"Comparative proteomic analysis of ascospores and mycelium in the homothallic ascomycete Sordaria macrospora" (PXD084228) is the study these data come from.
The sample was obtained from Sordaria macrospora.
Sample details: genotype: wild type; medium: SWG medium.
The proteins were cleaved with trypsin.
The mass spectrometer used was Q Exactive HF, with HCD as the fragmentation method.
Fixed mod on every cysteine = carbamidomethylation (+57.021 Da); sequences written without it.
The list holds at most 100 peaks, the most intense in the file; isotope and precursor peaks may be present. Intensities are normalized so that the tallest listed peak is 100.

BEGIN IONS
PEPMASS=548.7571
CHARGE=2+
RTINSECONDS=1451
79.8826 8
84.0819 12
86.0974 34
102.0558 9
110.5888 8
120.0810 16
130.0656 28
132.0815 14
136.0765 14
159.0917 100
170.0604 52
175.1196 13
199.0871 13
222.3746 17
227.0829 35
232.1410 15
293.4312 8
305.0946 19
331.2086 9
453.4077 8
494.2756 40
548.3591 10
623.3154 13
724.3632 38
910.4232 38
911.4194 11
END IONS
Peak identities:
ion	m/z
Imm-E	102.0558
Imm-Y	136.0765
Imm-W	159.0917
y1	175.1196
y2	232.1410
y3	331.2086
y4	494.2756
y5	623.3154
y6	724.3632
y8	910.4232
y8 iso1	911.4194
Best candidate: WGETEYVGR
Chance of being right: 99%
Monoisotopic mass: 1095.4985 Da
Explained intensity: 52%
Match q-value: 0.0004
Neutral mass: 1095.500 Da
Order taken from the database: G2-E3